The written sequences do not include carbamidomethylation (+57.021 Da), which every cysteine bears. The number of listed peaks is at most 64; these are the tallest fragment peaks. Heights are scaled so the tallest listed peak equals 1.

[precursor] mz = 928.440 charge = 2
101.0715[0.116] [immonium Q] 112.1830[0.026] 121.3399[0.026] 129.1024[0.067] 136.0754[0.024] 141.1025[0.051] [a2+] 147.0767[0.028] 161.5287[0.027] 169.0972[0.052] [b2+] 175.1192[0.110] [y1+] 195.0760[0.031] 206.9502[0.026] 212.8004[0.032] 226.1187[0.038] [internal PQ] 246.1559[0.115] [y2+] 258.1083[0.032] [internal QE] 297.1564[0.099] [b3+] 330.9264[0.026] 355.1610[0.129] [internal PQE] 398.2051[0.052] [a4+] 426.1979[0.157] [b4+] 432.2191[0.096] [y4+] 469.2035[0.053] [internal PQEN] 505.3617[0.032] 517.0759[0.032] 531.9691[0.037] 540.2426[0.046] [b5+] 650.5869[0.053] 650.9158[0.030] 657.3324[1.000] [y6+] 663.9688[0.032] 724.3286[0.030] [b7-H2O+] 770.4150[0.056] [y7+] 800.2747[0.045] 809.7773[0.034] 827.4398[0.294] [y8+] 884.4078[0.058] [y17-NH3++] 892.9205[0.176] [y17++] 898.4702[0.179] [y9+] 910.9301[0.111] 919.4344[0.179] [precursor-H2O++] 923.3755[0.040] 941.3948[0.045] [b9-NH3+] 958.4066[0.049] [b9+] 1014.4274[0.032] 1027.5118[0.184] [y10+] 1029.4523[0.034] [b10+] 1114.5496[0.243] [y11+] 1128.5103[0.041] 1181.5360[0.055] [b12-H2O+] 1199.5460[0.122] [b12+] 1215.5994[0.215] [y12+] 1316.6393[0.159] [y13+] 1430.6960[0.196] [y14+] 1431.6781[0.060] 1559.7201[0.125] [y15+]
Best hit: APQENTTSEAGLPQGEAR (confidence 99%)
Modified residues: none; Elemental formula: C75H122N24O31; Matched intensity: 84%; Bond coverage: 15 of 17; From protein: RNA-binding protein Raly (RALY, Q9UKM9); Position in protein: 257-274; Neutral mass: 1854.865 Da; Order not shown by the fragments: P13-Q14, G15-E16

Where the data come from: The material is from Homo sapiens. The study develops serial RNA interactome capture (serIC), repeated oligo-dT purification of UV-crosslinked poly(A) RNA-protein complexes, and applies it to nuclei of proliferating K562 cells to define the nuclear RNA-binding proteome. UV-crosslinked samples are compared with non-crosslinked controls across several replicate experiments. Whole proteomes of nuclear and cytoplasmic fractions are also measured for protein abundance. Fragmentation method: HCD.